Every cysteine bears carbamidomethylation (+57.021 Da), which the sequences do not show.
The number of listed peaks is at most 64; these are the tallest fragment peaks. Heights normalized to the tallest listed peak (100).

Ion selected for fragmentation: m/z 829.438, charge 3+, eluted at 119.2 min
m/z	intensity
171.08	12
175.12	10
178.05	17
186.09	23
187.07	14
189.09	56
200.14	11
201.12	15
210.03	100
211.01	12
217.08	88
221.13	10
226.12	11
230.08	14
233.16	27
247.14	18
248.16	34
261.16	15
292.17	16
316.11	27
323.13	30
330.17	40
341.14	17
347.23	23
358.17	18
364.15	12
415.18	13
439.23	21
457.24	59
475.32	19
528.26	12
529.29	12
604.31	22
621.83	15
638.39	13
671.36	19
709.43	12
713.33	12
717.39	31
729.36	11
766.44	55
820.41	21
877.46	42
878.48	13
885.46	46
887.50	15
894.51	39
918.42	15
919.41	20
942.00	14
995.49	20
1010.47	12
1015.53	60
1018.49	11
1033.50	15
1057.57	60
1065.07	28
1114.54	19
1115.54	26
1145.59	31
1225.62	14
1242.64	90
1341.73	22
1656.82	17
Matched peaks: [(248.16, "y2"), (347.23, "y3"), (475.32, "y4"), (638.39, "y5"), (709.43, "y6"), (766.44, "y7"), (894.51, "y8"), (1057.57, "y9"), (529.29, "y9++"), (1242.64, "y11"), (621.83, "y11++"), (1341.73, "y12"), (671.36, "y12++"), (1656.82, "y15"), (885.46, "y16++"), (942.00, "y17++"), (1015.53, "y18++"), (1065.07, "y19++"), (230.08, "b2"), (358.17, "b3"), (457.24, "b4"), (604.31, "b5"), (717.39, "b6"), (887.50, "b8"), (1145.59, "b10"), (877.46, "y8-NH3"), (1225.62, "y11-NH3"), (820.41, "y15-NH3++"), (341.14, "b3-NH3"), (171.08, "b3-NH3++"), (439.23, "b4-H2O"), (186.09, "int. GQ"), (187.07, "int. GE"), (201.12, "int. VT"), (233.16, "int. FI-CO"), (247.14, "int. VF"), (261.16, "int. FI"), (292.17, "int. YK"), (316.11, "int. GEE"), (415.18, "int. GEEV")]
Match: DNKVFILGEEVGQYQGAYKVTK
Certainty: 99%
Competing matches: none
Modified residues: none; Theoretical neutral mass: 2485.2853 Da; Bonds covered: 17 of 21; Precursor neutral mass: 2485.292 Da

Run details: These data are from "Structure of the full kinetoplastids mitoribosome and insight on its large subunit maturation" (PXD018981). The study's record names Leishmania tarentolae and Trypanosoma cruzi cruzi. Proteins precipitated in cold ammonium acetate/methanol, digested with trypsin, analysed by nanoLC-MS/MS on a Q Exactive Plus with EASY-nanoLC 1000, label-free. The sample was digested using trypsin.